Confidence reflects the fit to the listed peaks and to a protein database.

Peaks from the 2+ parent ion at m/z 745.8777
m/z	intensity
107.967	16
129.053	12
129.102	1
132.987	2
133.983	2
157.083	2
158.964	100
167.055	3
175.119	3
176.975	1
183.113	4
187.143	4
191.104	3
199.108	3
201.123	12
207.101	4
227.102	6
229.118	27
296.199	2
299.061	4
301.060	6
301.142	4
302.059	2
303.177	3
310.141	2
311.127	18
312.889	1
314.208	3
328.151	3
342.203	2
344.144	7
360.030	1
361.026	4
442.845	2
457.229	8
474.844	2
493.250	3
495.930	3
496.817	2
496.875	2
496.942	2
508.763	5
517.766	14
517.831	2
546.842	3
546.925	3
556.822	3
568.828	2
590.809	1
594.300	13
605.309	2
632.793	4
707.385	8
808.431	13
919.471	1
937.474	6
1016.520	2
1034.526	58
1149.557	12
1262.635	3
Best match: LDIDPETITW[+3.9949]QR
How sure: 0.90
Calculated monoisotopic mass: 1489.7413 Da
Species: Homo sapiens
Measured neutral mass: 1489.741 Da
Annotated peaks:
175.119	y(1)
199.108	PE-CO internal
201.123	a(2)
227.102	PE internal
229.118	b(2)
303.177	y(2)
310.141	PET-H2O internal
314.208	a(3)
328.151	PET internal
342.203	b(3)
344.144	DID internal
457.229	b(4)
493.250	y(3)
508.763	y(8)-H2O++
517.766	y(8)++
594.300	y(4)
707.385	y(5)
808.431	y(6)
919.471	y(7)-H2O
937.474	y(7)
1016.520	y(8)-H2O
1034.526	y(8)
1149.557	y(9)
1262.635	y(10)

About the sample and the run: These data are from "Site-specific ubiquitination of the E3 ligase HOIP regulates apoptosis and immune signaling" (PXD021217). Sample organism: Homo sapiens. The study asks how site-specific ubiquitination of the LUBAC catalytic subunit HOIP regulates TNF-induced NF-kB signalling and apoptosis. For mass spectrometry, Myc-HOIP was expressed in HEK293T cells with or without OTULIN (wild type or catalytically inactive C129A), linear-ubiquitinated proteins were pulled down with a GST-linear TUBE, and gel regions at and above the HOIP band were digested to map HOIP ubiquitination sites. Sample conditions: strain: HEK293T; material: cells; extract: GST-linear TUBE pulldown, in-gel tryptic digest. enzyme=trypsin. Mass spectrometer Q Exactive, fragmentation HCD.